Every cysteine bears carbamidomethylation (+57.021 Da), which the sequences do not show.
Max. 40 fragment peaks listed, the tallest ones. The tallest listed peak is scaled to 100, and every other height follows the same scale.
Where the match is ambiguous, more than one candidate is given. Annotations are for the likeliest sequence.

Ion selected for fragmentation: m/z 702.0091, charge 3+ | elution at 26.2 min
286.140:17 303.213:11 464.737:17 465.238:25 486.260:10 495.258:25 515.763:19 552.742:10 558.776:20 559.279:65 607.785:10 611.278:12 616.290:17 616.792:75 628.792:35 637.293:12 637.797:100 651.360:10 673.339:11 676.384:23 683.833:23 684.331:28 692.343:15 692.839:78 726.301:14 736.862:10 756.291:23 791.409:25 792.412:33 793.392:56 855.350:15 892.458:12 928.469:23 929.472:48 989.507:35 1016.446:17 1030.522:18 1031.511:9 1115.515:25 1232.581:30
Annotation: 692.343 y(6) | 793.392 y(7) | 892.458 y(8) | 989.507 y(9) | 495.258 y(9) 2+ | 1016.446 b(9) | 1115.515 b(10)
Hits:
1. LFPGHDYADVPVTSMEAVR (prob. 90%)
Modifications: none | Formula: C94H142N24O29S | Calculated monoisotopic mass: 2103.0095 Da | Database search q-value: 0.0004 | From protein: Metallo-beta-lactamase family protein (MXAN_2490, Q1D9G4) | Position in protein: 177-195 | Species: Myxococcus xanthus

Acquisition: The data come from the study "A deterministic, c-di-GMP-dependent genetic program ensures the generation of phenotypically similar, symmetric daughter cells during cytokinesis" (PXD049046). The sample was obtained from Myxococcus xanthus. Cells with biotin 100 µM and cephalexin 35 µg/ml for 4 h; RIPA lysis, streptavidin bead enrichment, on-bead trypsin digest, C18 desalting; nanoLC C18 40 min gradient, Orbitrap Exploris 480, data-dependent acquisition. The proteins underwent trypsin digestion. Which instrument and fragmentation? Orbitrap Exploris 480 and HCD.